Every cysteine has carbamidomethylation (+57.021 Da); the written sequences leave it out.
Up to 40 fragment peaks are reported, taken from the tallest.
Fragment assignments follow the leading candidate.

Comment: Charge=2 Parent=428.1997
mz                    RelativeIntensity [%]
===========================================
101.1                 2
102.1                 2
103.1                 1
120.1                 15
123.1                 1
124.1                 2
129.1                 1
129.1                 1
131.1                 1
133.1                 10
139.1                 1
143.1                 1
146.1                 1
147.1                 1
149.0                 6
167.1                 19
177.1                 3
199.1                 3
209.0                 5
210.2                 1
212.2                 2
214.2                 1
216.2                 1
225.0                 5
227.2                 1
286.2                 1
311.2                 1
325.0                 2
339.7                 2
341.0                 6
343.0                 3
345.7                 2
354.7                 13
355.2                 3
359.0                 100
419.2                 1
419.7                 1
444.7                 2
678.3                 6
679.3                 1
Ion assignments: none made
Assignment: not identified
Measured neutral mass: 854.385 Da

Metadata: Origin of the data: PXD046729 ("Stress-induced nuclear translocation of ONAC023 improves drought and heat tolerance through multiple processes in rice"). Sample species: Oryza sativa. Experimental condition: strain: Zhonghua 11 (japonica); material: seedlings; extract: anti-FLAG immunoprecipitation, in-gel trypsin digest. The spectra were recorded on LTQ Orbitrap Velos. Fragment masses are of low resolution, good to about 0.5 m/z.